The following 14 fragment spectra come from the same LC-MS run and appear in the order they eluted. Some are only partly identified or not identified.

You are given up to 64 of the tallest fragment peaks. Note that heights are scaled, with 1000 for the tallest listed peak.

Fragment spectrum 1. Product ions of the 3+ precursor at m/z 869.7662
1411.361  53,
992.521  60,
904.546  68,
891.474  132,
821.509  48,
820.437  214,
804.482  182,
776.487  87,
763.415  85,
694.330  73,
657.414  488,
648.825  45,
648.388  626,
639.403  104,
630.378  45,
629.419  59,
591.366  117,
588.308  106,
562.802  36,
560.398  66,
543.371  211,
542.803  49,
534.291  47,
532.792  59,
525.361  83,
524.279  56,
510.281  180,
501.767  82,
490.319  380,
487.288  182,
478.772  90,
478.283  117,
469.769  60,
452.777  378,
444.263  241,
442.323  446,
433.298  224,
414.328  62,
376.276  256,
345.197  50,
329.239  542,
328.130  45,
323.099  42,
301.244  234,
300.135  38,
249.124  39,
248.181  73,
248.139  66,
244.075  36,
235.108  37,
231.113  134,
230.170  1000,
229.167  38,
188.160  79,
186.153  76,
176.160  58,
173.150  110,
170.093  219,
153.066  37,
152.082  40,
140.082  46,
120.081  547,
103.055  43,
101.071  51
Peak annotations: 101.071 imm. Q; 120.081 imm. F; 230.170 intact tag; 231.113 internal-FT-H2O; 249.124 internal-FT; 301.244 a1; 329.239 b1; 376.276 y1; 414.328 a2; 433.298 y2; 442.323 b2; 490.319 y3; 525.361 b3-H2O; 543.371 b3; 591.366 y4; 629.419 a4; 630.378 y5-H2O; 639.403 b4-H2O; 648.388 y5; 657.414 b4; 763.415 y6; 776.487 a5; 804.482 b5; 820.437 y7; 891.474 y8; 992.521 y9
ID: (tmt)-VITNFM(ox)C(cam)QGGDFTAGN(deam)GTGGK(tmt)
How sure: 90%
PTMs: a TMT 6/10/11-plex tag on the N-terminus, oxidation on M6, carbamidomethylation on C7, deamidation on N16 and a TMT 6/10/11-plex tag on K21; Calculated mass: 2606.2511 Da

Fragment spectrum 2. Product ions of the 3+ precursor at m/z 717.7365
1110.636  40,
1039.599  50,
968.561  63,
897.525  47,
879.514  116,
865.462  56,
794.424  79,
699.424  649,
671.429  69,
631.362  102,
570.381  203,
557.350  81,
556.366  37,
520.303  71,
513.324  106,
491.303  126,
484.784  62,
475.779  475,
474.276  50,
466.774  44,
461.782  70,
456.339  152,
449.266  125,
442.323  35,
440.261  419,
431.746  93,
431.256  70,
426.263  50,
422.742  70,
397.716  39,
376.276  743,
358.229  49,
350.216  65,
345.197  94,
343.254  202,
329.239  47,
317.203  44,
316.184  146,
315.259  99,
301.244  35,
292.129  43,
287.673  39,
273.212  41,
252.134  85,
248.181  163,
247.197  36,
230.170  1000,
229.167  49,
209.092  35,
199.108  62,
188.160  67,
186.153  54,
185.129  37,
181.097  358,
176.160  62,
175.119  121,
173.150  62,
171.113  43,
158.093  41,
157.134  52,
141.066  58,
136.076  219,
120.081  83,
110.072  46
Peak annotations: 136.076 imm. Y; 230.170 intact tag; 315.259 a1; 343.254 b1; 376.276 y1; 456.339 b2; 474.276 y2-NH3; 491.303 y2; 570.381 b3; 671.429 a4; 699.424 b4; 879.514 b6-H2O; 897.525 b6; 968.561 b7; 1039.599 b8
ID: (tmt)-IINEPTAASLSYGLDK(tmt) selected as M+1
How sure: 90%
PTMs: a TMT 6/10/11-plex tag on the N-terminus and a TMT 6/10/11-plex tag on K16; Calculated mass: 2149.2036 Da; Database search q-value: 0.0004; Protein: Chaperone protein dnaK (dnaK, Q4G366)

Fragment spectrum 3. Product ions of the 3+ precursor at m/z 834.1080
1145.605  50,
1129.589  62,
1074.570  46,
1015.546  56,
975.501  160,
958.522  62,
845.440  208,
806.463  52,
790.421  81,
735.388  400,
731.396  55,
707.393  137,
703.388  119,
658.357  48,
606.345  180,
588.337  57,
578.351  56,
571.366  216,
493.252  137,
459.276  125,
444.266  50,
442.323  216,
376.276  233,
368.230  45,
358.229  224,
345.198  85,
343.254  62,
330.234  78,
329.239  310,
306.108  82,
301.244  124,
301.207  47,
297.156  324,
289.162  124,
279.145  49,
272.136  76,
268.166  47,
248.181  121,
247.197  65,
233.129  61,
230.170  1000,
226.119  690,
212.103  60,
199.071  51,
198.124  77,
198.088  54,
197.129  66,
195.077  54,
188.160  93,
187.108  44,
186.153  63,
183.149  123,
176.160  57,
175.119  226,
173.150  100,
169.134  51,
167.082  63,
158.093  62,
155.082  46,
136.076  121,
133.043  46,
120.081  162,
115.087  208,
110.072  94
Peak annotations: 120.081 imm. F; 133.043 imm. C(cam); 158.093 y1-NH3; 175.119 y1; 230.170 intact tag; 268.166 internal-PIG; 272.136 y2-NH3; 289.162 y2; 297.156 internal-PQA; 301.244 a1; 329.239 b1; 442.323 b2; 493.252 y4; 571.366 b3; 703.388 y6; 731.396 b4; 790.421 y7; 845.440 b5; 958.522 b6; 975.501 y9; 1015.546 b7; 1074.570 y10; 1129.589 b8; 1145.605 y11
ID: (tmt)-VLEC(cam)NIGNPQAVGQSPIGFNR selected as M+1
How sure: 99%
PTMs: a TMT 6/10/11-plex tag on the N-terminus and carbamidomethylation on C4; Calculated mass: 2498.2903 Da; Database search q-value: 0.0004

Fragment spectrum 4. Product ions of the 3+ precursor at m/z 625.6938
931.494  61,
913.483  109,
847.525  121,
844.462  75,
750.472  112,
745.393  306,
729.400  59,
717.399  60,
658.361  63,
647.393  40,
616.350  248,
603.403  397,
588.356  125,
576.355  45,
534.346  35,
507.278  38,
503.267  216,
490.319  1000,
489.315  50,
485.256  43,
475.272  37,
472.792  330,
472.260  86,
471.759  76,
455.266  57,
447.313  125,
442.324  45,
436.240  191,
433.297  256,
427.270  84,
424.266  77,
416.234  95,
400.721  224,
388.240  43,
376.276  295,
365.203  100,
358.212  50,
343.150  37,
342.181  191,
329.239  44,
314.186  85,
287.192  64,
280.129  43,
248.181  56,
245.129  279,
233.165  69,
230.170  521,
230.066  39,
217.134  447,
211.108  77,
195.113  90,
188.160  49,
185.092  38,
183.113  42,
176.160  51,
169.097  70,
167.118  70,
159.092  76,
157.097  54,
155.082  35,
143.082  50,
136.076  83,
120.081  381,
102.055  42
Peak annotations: 102.055 imm. E; 230.170 intact tag; 329.239 b1; 376.276 y1; 447.313 y2; 576.355 y3; 647.393 y4; 658.361 b4; 729.400 b5
ID: (tmt)-VAEEAAAAAAAAAEAK(tmt) selected as M+2
How sure: 85%
Close rivals: other - 15%
PTMs: a TMT 6/10/11-plex tag on the N-terminus and a TMT 6/10/11-plex tag on K16; Calculated mass: 1872.0358 Da; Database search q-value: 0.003

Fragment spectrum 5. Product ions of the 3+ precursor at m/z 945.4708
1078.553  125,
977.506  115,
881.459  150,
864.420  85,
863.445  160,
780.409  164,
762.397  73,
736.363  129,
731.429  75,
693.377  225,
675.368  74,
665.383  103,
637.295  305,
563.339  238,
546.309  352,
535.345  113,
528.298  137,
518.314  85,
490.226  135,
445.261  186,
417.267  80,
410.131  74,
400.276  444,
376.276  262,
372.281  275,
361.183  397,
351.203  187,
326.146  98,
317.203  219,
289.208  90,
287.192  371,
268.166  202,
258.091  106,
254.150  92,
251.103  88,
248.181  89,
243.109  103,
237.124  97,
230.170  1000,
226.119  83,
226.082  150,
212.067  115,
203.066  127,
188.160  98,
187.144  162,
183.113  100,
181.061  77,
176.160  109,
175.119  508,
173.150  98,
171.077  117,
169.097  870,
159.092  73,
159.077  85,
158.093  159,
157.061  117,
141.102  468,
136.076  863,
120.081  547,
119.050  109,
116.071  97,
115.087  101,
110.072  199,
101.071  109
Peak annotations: 101.071 imm. Q; 120.081 imm. F; 136.076 imm. Y; 141.102 internal-PA-CO; 158.093 y1-NH3; 169.097 internal-PA; 175.119 y1; 203.066 internal-SD; 226.119 internal-QP; 230.170 intact tag; 243.109 internal-NQ; 251.103 internal-YS; 268.166 internal-PAV; 289.208 a1; 317.203 b1; 361.183 y3; 417.267 a2; 445.261 b2; 490.226 y4; 518.314 a3; 528.298 b3-H2O; 546.309 b3; 637.295 y5; 665.383 a4; 675.368 b4-H2O; 693.377 b4; 736.363 y6; 762.397 b5-H2O; 780.409 b5; 863.445 b6-H2O; 864.420 y7; 881.459 b6; 977.506 y8; 1078.553 y9
ID: (tmt)-SQTFSTYSDNQPAVTIQVFEGER selected as M+1
How sure: 98%
PTMs: a TMT 6/10/11-plex tag on the N-terminus; Calculated mass: 2832.3769 Da; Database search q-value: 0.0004

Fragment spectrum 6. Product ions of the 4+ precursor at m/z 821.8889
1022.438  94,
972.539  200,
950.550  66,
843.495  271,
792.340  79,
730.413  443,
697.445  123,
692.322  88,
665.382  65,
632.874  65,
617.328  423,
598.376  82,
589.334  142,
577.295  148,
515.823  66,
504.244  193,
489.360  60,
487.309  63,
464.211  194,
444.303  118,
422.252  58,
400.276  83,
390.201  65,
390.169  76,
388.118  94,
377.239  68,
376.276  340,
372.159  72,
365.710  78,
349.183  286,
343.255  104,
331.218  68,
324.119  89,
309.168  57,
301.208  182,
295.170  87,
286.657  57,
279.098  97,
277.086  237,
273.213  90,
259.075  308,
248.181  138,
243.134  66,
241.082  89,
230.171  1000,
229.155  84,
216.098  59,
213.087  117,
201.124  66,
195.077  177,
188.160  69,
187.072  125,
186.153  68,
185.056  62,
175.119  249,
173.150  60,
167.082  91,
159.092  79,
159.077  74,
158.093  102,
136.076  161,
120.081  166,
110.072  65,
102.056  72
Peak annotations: 102.056 imm. E; 158.093 y1-NH3; 175.119 y1; 216.098 internal-TGG; 230.171 intact tag; 349.183 y3; 372.159 internal-LEM(ox)-H2O; 390.169 internal-LEM(ox); 390.201 b1; 464.211 y4; 504.244 b2; 577.295 y5; 589.334 a3; 617.328 b3; 692.322 y6; 730.413 b4; 843.495 b5; 972.539 b6; 1022.438 y9
ID: (tmt)-C(cam)NILLEM(ox)ELGVTGGEEDGVDNTDIDSSR selected as M+1
How sure: 90%
PTMs: a TMT 6/10/11-plex tag on the N-terminus, carbamidomethylation on C1 and oxidation on M7; Calculated mass: 3282.5071 Da; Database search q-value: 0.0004

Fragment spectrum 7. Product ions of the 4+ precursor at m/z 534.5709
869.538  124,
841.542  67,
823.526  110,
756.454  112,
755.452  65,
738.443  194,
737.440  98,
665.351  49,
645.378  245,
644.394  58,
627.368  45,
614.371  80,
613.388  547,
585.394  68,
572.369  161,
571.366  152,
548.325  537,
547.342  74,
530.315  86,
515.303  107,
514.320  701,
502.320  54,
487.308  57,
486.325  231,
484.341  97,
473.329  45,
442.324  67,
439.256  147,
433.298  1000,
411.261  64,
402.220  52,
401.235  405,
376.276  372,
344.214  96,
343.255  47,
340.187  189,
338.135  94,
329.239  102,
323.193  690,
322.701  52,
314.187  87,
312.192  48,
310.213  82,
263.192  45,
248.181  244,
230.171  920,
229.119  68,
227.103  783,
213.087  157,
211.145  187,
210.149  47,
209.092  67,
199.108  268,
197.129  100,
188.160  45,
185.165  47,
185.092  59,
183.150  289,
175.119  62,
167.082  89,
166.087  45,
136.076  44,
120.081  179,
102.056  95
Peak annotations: 102.056 imm. E; 183.150 internal-PI-CO; 185.092 internal-PN(deam)-CO; 197.129 internal-VP; 199.108 internal-EP-CO; 209.092 internal-EP-H2O; 211.145 internal-PI; 213.087 internal-PN(deam); 227.103 internal-EP; 229.119 internal-VE; 230.171 intact tag; 310.213 internal-LVP; 323.193 y4++; 340.187 internal-PEI; 344.214 b1; 376.276 y1; 401.235 b2; 433.298 y2; 439.256 internal-PIVE; 486.325 a3; 514.320 b3; 530.315 y3-H2O; 548.325 y3; 585.394 a4; 613.388 b4; 627.368 y4-H2O; 645.378 y4; 665.351 internal-PIVEPE; 823.526 b6
ID: (tmt)-NGLVPIVEPEIVPN(deam)GK(tmt) selected as M+1
How sure: 90%
PTMs: a TMT 6/10/11-plex tag on the N-terminus, deamidation on N14 and a TMT 6/10/11-plex tag on K16; Calculated mass: 2133.2451 Da; Protein: fructose-bisphosphate aldolase (EHUX00137_LOCUS43421, A0A6T0BKL7)

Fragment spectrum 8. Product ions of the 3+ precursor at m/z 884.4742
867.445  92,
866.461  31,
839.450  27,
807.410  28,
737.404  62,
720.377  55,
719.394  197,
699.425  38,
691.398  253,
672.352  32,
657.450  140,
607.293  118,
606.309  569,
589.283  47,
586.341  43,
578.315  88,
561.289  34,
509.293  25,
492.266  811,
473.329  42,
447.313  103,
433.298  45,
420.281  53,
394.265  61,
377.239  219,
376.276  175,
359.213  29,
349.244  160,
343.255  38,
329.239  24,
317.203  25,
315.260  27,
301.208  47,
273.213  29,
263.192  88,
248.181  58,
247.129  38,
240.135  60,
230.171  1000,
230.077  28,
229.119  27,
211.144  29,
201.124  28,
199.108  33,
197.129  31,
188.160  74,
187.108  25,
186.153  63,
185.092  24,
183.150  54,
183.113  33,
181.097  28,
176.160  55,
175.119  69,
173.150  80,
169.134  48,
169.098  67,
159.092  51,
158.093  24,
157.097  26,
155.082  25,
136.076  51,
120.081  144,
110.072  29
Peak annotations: 230.171 intact tag; 359.213 b1; 376.276 y1; 447.313 y2; 586.341 b3; 657.450 y4; 699.425 b4
ID: (tmt)-EINILSN(deam)ASC(cam)TTNC(cam)LAPLAK(tmt) selected as M+2
How sure: 20%
Close rivals: (tmt)-EINILSNASC(cam)TTN(deam)C(cam)LAPLAK(tmt) selected as M+2 - 15%; other - 65%

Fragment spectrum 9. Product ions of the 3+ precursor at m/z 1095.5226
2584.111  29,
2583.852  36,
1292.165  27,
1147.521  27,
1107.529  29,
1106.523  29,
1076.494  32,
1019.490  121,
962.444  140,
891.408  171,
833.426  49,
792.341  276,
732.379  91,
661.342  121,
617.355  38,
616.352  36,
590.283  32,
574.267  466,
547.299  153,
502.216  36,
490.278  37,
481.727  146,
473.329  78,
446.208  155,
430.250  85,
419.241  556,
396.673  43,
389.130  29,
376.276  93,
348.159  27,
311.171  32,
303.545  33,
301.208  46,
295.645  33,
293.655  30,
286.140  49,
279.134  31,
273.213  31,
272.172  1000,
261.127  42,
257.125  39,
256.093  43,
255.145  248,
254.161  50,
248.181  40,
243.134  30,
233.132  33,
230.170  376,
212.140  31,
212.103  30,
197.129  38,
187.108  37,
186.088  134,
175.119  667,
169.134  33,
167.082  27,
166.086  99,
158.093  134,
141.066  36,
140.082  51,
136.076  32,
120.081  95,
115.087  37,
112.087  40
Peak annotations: 112.087 imm. R-NH3; 120.081 imm. F; 158.093 y1-NH3; 175.119 y1; 186.088 internal-AN; 230.170 intact tag; 233.132 internal-M(ox)L-CO; 254.161 y2-H2O; 255.145 y2-NH3; 257.125 internal-ANA; 261.127 internal-M(ox)L; 272.172 y2; 273.213 a1; 286.140 internal-DVA; 301.208 b1; 348.159 internal-M(ox)LS; 389.130 internal-DGTD; 419.241 y3; 430.250 b2; 490.278 y4; 547.299 y5; 590.283 b3; 661.342 y6; 732.379 y7; 792.341 b5; 833.426 y8; 891.408 b6; 962.444 b7; 1019.490 y10; 1076.494 b8; 1106.523 y11; 1107.529 y11 M+1; 1147.521 b9
ID: (tmt)-AEC(cam)SDVANAVLDGTDAVM(ox)LSGETANGAFPR selected as M+1
How sure: 99%
PTMs: a TMT 6/10/11-plex tag on the N-terminus, carbamidomethylation on C3 and oxidation on M18; Calculated mass: 3282.5336 Da; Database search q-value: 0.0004

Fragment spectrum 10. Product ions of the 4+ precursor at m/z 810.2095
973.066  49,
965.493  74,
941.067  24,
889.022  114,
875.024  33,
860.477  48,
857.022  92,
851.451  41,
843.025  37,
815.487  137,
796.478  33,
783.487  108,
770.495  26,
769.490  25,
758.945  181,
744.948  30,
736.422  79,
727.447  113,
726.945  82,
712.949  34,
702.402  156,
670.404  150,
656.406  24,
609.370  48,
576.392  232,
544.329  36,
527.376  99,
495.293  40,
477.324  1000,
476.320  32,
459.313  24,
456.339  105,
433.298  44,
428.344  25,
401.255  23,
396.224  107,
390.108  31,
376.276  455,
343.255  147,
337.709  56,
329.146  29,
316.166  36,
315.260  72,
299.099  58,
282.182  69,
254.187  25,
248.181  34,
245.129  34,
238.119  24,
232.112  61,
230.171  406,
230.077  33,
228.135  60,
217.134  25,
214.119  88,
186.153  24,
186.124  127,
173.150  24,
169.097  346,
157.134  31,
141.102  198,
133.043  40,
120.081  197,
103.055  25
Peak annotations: 120.081 imm. F; 133.043 imm. C(cam); 141.102 internal-PA-CO; 169.097 internal-PA; 186.124 internal-NV-CO; 214.119 internal-NV; 217.134 internal-FP-CO; 228.135 internal-IN; 230.077 internal-ND; 230.171 intact tag; 245.129 internal-FP; 282.182 internal-PAI; 315.260 a1; 316.166 internal-FPA; 329.146 internal-VND; 343.255 b1; 376.276 y1; 390.108 internal-NDC(cam); 396.224 internal-PAIN; 428.344 a2; 456.339 b2; 459.313 y2-H2O; 477.324 y2; 495.293 internal-PAINV; 527.376 b3; 544.329 internal-ADK(tmt); 576.392 y3; 609.370 b7++; 656.406 b4-H2O; 702.402 b9++; 736.422 y4; 758.945 b10++; 796.478 b6-CH4SO; 815.487 b11++; 851.451 y5; 860.477 b6; 889.022 b12++; 965.493 y6; 973.066 b14++
ID: (tmt)-LIAM(ox)ADK(tmt)GELLFPAINVNDC(cam)VTK(tmt) selected as M+2
How sure: 99%
PTMs: a TMT 6/10/11-plex tag on the N-terminus, oxidation on M4, a TMT 6/10/11-plex tag on K7, carbamidomethylation on C20 and a TMT 6/10/11-plex tag on K23; Calculated mass: 3234.7965 Da; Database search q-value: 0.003

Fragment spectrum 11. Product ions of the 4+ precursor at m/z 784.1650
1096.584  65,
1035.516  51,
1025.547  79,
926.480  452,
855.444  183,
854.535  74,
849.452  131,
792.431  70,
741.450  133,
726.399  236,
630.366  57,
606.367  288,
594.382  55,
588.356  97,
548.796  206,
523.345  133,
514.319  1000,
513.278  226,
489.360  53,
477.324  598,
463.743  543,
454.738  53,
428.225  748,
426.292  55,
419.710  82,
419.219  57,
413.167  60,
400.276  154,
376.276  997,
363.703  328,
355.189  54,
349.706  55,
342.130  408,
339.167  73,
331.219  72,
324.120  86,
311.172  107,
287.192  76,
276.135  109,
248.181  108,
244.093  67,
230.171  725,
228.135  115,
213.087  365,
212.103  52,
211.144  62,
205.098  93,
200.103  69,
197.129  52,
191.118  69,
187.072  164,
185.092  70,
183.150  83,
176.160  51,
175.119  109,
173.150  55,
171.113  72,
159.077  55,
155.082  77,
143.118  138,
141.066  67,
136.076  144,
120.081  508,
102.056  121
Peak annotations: 102.056 imm. E; 120.081 imm. F; 143.118 internal-AV-CO; 159.077 internal-GE-CO; 171.113 internal-AV; 185.092 internal-PD-CO; 187.072 internal-GE; 200.103 internal-GAA; 205.098 internal-FG; 212.103 internal-NP; 213.087 internal-PD; 228.135 internal-IN; 230.171 intact tag; 244.093 internal-GEG; 276.135 internal-AFG; 287.192 b1; 324.120 internal-PDE-H2O; 342.130 internal-PDE; 376.276 y1; 400.276 b2; 413.167 internal-PDEA; 477.324 y2; 514.319 b3; 588.356 y3-H2O; 606.367 y3; 726.399 b5; 792.431 y5; 849.452 y6; 855.444 b6; 926.480 b7; 1025.547 b8; 1035.516 y8; 1096.584 b9
ID: (tmt)-GINPDEAVAFGAAVQGGILSGEGGEETK(tmt) selected as M+2
How sure: 99%
PTMs: a TMT 6/10/11-plex tag on the N-terminus and a TMT 6/10/11-plex tag on K28; Calculated mass: 3130.6188 Da; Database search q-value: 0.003; Protein: Heat shock protein 70 (EMIHUDRAFT_442092, R1F8P6)

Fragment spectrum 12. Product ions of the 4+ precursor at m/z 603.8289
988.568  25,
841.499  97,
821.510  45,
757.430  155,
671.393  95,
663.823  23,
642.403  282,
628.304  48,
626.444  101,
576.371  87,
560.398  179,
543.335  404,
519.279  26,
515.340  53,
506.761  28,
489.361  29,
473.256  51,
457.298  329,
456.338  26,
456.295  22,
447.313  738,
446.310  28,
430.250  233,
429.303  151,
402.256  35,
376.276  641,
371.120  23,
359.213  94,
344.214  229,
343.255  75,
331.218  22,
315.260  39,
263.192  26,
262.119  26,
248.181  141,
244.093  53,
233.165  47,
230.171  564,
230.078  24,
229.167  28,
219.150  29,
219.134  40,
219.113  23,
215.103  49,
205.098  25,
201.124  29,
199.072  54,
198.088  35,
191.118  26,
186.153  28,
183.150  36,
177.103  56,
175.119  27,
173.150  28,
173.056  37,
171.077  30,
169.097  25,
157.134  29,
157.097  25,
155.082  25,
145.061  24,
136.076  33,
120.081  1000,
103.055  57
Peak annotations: 120.081 imm. F; 145.061 internal-N(deam)G-CO; 157.097 internal-VG; 173.056 internal-N(deam)G; 177.103 internal-GF-CO; 191.118 internal-AF-CO; 205.098 internal-GF; 215.103 internal-VD; 219.113 internal-AF; 230.171 intact tag; 244.093 internal-N(deam)GA; 262.119 internal-GGF; 331.218 a1; 359.213 b1; 376.276 y1; 402.256 a2; 429.303 y2-H2O; 430.250 b2; 447.313 y2; 515.340 a3; 543.335 b3; 560.398 y3; 642.403 b4; 757.430 b5; 821.510 y6
ID: (tmt)-EALVDTN(deam)GAGDAFVGGFLAK(tmt) selected as M+1
How sure: 90%
PTMs: a TMT 6/10/11-plex tag on the N-terminus, deamidation on N7 and a TMT 6/10/11-plex tag on K20; Calculated mass: 2410.2786 Da; Protein: Adenosine kinase (EMIHUDRAFT_434127, R1F2Z0)

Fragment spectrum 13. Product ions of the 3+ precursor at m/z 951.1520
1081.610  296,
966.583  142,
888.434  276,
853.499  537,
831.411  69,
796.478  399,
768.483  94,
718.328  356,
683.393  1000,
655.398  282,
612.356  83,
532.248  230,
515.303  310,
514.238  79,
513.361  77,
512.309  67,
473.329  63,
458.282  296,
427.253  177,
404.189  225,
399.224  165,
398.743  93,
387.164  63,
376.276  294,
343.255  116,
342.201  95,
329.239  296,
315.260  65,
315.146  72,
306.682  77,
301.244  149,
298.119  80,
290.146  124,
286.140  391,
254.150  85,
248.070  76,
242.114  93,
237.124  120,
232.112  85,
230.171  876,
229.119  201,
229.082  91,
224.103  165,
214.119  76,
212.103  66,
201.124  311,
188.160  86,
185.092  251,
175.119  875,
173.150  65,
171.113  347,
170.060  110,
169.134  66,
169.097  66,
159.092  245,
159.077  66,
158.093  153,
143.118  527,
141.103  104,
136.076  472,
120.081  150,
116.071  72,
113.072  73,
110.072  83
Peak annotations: 136.076 imm. Y; 141.103 internal-PA-CO; 143.118 internal-IG-CO; 158.093 y1-NH3; 159.077 internal-GT; 159.092 imm. W; 169.097 internal-PA; 171.113 internal-IG; 175.119 y1; 201.124 internal-ID-CO; 229.119 internal-ID; 230.171 intact tag; 248.070 internal-SC(cam); 286.140 internal-GID; 290.146 y2; 301.244 a1; 315.146 internal-WQ; 329.239 b1; 342.201 internal-IDL; 387.164 y3-NH3; 399.224 internal-IGID; 404.189 y3; 458.282 b2; 514.238 y4-H2O; 515.303 b3; 532.248 y4; 612.356 b4; 655.398 a5; 683.393 b5; 718.328 y5; 768.483 a6; 796.478 b6; 831.411 y6; 853.499 b7; 888.434 y7; 966.583 b8; 1081.610 b9
ID: (tmt)-VEGPAIGIDLGTTYSC(cam)VGIWQNDR selected as M+1
How sure: 99%
PTMs: a TMT 6/10/11-plex tag on the N-terminus and carbamidomethylation on C16; Calculated mass: 2849.4221 Da; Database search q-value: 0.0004

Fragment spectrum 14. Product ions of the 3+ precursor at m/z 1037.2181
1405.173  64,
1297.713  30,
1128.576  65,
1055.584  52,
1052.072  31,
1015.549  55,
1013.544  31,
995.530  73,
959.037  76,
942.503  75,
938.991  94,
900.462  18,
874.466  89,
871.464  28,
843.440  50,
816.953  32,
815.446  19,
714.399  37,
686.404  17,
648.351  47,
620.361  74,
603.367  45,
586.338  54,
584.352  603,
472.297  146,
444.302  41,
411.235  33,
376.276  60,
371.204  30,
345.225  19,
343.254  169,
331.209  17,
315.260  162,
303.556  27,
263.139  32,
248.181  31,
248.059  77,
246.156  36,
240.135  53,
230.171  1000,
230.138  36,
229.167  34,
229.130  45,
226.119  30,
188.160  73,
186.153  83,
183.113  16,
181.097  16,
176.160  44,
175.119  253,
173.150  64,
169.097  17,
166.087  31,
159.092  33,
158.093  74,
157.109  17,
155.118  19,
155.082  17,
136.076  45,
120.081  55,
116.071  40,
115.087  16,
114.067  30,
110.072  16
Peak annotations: 120.081 imm. F; 157.109 y1-H2O; 158.093 y1-NH3; 175.119 y1; 229.130 y2-NH3; 230.171 intact tag; 246.156 y2; 315.260 a1; 343.254 b1; 345.225 y3; 444.302 a2; 472.297 b2; 584.352 y6-CH4SO; 586.338 b3; 620.361 internal-DK(tmt)F; 648.351 y6; 686.404 a4; 714.399 b4; 815.446 a5; 816.953 b10++; 843.440 b5; 871.464 y9-CH4SO; 874.466 b11++; 900.462 b6; 938.991 b12++; 942.503 y10-CH4SO; 995.530 b13++; 1013.544 b7; 1015.549 precursor-CH4SO+++; 1052.072 b14++; 1055.584 y11-CH4SO; 1128.576 b8; 1297.713 y13-CH4SO
ID: (tmt)-IENQEGLDK(tmt)FDEILAATDGVM(ox)VAR selected as M+1
How sure: 99%
PTMs: a TMT 6/10/11-plex tag on the N-terminus, a TMT 6/10/11-plex tag on K9 and oxidation on M21; Calculated mass: 3107.6215 Da; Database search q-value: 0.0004

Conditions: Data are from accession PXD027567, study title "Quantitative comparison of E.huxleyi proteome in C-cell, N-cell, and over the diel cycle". This one is from Emiliania huxleyi. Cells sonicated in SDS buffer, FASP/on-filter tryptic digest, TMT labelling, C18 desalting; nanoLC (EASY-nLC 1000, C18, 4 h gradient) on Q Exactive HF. Proteolysis: trypsin. These are HCD spectra acquired on Q Exactive HF.